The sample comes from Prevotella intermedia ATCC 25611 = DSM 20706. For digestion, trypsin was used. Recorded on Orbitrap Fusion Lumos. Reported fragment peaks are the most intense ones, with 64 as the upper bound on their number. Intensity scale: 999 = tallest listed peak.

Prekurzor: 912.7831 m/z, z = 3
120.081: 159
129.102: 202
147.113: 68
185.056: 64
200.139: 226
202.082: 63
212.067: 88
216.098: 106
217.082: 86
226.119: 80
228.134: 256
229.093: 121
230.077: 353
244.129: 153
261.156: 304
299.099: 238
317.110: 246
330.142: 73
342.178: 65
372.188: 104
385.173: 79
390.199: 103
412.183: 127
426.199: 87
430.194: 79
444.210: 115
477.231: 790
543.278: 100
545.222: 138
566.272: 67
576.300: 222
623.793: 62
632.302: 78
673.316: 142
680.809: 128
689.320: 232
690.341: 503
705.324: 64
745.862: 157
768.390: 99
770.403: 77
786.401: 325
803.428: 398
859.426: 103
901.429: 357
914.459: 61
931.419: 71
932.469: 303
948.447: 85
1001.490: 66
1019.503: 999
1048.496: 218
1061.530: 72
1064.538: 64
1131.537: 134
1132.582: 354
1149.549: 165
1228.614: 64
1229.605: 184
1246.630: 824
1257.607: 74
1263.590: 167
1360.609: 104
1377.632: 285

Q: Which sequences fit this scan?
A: DNSLDKIDFTNNINLSEINVSENK, high

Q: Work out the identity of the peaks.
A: {"immonium F": 120.081, "y1-H2O": 129.102, "y1": 147.113, "int. NI-CO": 200.139, "a2": 202.082, "b2-H2O": 212.067, "int. TN": 216.098, "int. SE": 217.082, "int. NI": 228.134, "int. NN": 229.093, "b2": 230.077, "y2-NH3": 244.129, "y2": 261.156, "b3-H2O": 299.099, "b3": 317.110, "int. TNN": 330.142, "int. NNI": 342.178, "y3-H2O": 372.188, "y3": 390.199, "b4-H2O": 412.183, "b4": 430.194, "int. NLSE": 444.210, "y4": 477.231, "b5": 545.222, "b10-H2O 2+": 566.272, "y5": 576.300, "b11 2+": 632.302, "b6": 673.316, "b12-NH3 2+": 680.809, "b12 2+": 689.320, "y6": 690.341, "b13 2+": 745.862, "b7-H2O": 768.390, "b7": 786.401, "y7": 803.428, "b15 2+": 859.426, "b8": 901.429, "y8-H2O": 914.459, "y8": 932.469, "y9-H2O": 1001.490, "y9": 1019.503, "b9": 1048.496, "b10-H2O": 1131.537, "y10": 1132.582, "b10": 1149.549, "y11-H2O": 1228.614, "y11-NH3": 1229.605, "y11": 1246.630, "b11": 1263.590, "b12-NH3": 1360.609, "b12": 1377.632}

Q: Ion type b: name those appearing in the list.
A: b2, b3, b4, b5, b6, b7, b8, b9, b10, b11, b12, b13 and b15.

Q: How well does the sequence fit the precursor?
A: A theoretical m/z of 912.7823 puts the error at +0.9 ppm.

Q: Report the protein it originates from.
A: Leucine rich repeat protein (PIOMA14_I_1926, A0A0T7AN74), residues 546 to 569 (not unique: other genes encoding it, 9).

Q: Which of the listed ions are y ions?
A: y1, y2, y3, y4, y5, y6, y7, y8, y9, y10 and y11.